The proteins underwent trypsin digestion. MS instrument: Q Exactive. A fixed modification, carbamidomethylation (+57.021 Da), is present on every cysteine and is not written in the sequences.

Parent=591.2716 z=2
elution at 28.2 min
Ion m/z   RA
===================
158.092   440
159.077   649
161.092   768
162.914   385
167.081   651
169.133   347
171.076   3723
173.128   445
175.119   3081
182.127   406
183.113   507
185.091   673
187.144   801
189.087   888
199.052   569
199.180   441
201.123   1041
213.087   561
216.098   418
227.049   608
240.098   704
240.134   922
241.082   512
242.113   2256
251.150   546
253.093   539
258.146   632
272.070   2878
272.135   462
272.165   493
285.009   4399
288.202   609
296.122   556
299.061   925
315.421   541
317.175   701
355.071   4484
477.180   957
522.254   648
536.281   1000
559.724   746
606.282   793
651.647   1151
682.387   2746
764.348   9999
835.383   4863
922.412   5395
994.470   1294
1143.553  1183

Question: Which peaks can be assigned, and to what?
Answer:
175.119	y1
606.282	y5
764.348	y7
835.383	y8
922.412	y9
189.087	b2
158.092	y1-NH3
171.076	b2-H2O
242.113	b3-H2O
161.092	a2
159.077	internal AS
216.098	internal SAG

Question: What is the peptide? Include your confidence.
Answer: STASAGTGGMWR
Reliability: firm

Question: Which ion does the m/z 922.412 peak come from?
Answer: m/z 922.412 corresponds to y9, i.e. the last 9 residues (SAGTGGMWR), charge 1+.

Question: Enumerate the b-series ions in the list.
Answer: b2.

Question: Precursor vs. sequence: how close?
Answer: By calculation the m/z is 591.2720, which means an error of -0.7 ppm.

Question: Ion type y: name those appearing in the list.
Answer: y1, y5, y7, y8 and y9.